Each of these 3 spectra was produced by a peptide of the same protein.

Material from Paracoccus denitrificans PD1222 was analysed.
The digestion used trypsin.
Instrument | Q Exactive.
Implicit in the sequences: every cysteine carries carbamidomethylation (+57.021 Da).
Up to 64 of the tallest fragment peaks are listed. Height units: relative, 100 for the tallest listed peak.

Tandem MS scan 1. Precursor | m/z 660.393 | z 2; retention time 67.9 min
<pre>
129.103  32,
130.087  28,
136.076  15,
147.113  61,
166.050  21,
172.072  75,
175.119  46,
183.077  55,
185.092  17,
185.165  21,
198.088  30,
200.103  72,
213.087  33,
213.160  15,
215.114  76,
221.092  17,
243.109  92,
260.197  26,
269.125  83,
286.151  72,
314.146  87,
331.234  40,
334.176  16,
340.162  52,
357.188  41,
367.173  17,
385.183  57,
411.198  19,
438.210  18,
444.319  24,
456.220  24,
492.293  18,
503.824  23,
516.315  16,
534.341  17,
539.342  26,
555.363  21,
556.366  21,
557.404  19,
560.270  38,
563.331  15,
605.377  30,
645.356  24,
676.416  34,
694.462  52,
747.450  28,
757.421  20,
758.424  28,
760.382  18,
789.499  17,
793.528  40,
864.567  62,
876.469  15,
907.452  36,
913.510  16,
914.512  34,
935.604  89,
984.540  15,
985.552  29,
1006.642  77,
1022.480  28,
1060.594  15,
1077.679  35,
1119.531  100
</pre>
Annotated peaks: 147.113 [y1]; 260.197 [y2]; 331.234 [y3]; 444.319 [y4]; 557.404 [y5]; 694.462 [y6]; 793.528 [y7]; 864.567 [y8]; 935.604 [y9]; 1006.642 [y10]; 503.824 [y10++]; 1077.679 [y11]; 539.342 [y11++]; 172.072 [b3]; 243.109 [b4]; 314.146 [b5]; 385.183 [b6]; 456.220 [b7]; 876.469 [b11]; 1060.594 [b13]; 129.103 [y1-H2O]; 130.087 [y1-NH3]; 367.173 [b6-H2O]; 438.210 [b7-H2O]; 215.114 [a4]; 286.151 [a5]; 357.188 [a6]
Assignment: GGGAAAAAVHLIALK, probability 99%
Looks chimeric with: AQPDFDEIIDR, 2+, precursor 659.82. Ions: 175.119 [y1]; 200.103 [b2]; 516.315 [y4]; 645.356 [y5]; 760.382 [y6]; 907.452 [y7]; 1022.480 [y8]; 1119.531 [y9]

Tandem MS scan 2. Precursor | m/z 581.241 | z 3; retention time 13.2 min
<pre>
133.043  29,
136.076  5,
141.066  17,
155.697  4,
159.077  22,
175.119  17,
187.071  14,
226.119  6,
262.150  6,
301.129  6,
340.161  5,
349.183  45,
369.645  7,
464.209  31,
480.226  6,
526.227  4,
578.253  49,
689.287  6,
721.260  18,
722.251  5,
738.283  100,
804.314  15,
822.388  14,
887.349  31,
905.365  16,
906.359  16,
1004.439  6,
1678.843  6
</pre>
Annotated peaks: 175.119 [y1]; 262.150 [y2]; 349.183 [y3]; 464.209 [y4]; 578.253 [y5]; 738.283 [y6]; 369.645 [y6++]; 187.071 [b2]; 526.227 [b5]; 689.287 [b6]; 804.314 [b7]; 905.365 [b8]; 1004.439 [b9]; 721.260 [y6-NH3]; 887.349 [b8-H2O]; 159.077 [a2]; 301.129 [internal-HY]; 340.161 [internal-TTH]; 133.043 [Imm-C(cam)]; 136.076 [Imm-Y]
Assignment: GETTHYDTVCNDSSR, probability 99%

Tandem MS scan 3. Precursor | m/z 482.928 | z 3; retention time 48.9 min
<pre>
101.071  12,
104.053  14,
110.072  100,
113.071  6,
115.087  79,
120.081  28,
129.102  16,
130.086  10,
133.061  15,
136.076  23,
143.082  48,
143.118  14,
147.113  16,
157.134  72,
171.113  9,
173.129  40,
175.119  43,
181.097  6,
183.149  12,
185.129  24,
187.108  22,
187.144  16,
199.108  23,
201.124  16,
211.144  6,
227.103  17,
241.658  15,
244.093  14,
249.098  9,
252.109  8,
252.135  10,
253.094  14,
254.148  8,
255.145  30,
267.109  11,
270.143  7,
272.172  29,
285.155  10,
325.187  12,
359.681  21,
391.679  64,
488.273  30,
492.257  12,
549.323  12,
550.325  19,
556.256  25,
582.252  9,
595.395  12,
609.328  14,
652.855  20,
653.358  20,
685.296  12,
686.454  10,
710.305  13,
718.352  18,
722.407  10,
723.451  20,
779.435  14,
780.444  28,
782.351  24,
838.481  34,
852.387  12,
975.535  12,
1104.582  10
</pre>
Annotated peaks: 175.119 [y1]; 272.172 [y2]; 241.658 [y4++]; 595.395 [y5]; 723.451 [y6]; 838.481 [y7]; 975.535 [y8]; 488.273 [y8++]; 1104.582 [y9]; 652.855 [y11++]; 143.082 [b2]; 852.387 [b8]; 255.145 [y2-NH3]; 325.187 [b4-H2O]; 115.087 [a2]; 101.071 [Imm-Q]; 110.072 [Imm-H]; 653.358 [y11++ iso1]
Assignment: AASIEHDQLPLPR, probability 99%

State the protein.
6,7-dimethyl-8-ribityllumazine synthase (ribH, A1B2B0).

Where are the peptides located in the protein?
AASIEHDQLPLPR (2-14), GETTHYDTVCNDSSR (87-101), GGGAAAAAVHLIALK (138-152).

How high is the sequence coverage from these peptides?
23% of the protein: 43 of 183 residues.